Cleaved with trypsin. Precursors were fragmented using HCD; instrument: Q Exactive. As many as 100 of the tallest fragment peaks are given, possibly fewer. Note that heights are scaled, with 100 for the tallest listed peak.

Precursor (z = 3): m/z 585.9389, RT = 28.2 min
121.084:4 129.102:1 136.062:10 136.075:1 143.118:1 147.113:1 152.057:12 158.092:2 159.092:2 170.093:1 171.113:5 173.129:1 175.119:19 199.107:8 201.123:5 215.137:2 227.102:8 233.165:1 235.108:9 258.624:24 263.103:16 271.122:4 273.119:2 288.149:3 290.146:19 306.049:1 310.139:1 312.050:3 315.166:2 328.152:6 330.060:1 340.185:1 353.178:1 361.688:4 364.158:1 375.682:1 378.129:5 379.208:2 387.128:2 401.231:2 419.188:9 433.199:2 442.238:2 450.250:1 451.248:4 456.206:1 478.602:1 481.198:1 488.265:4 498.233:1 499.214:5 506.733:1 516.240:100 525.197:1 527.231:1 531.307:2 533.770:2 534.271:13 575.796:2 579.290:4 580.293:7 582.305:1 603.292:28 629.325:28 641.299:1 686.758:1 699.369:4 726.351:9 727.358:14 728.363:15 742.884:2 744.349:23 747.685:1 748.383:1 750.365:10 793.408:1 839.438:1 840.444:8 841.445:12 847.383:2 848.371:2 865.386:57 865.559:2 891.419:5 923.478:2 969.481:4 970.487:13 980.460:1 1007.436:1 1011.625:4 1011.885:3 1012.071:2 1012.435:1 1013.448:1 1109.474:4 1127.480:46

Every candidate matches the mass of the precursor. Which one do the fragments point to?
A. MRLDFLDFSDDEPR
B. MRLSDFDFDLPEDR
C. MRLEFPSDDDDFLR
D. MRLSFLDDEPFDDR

B

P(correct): 0.99
Labelled peaks:
- y_1-NH3, 158.092
- internal LS-CO, 173.129
- y_1, 175.119
- internal PE-CO, 199.107
- internal LS, 201.123
- internal PE, 227.102
- internal DF-CO, 235.108
- y_4^2+, 258.624
- internal DF, 263.103
- b_2-NH3, 271.122
- y_2-NH3, 273.119
- b_2, 288.149
- y_2, 290.146
- y_5^2+, 315.166
- internal LPE, 340.185
- b_6^2+, 375.682
- internal DFD, 378.129
- b_3, 401.231
- y_3, 419.188
- b_7^2+, 433.199
- b_4, 488.265
- y_4-H2O, 498.233
- y_4-NH3, 499.214
- b_8^2+, 506.733
- y_4, 516.240
- internal DFDF, 525.197
- b_5, 603.292
- y_5, 629.325
- y_6, 744.349
- b_6, 750.365
- b_7-H2O, 847.383
- b_7, 865.386
- y_7, 891.419
- b_9-H2O, 1109.474
- b_9, 1127.480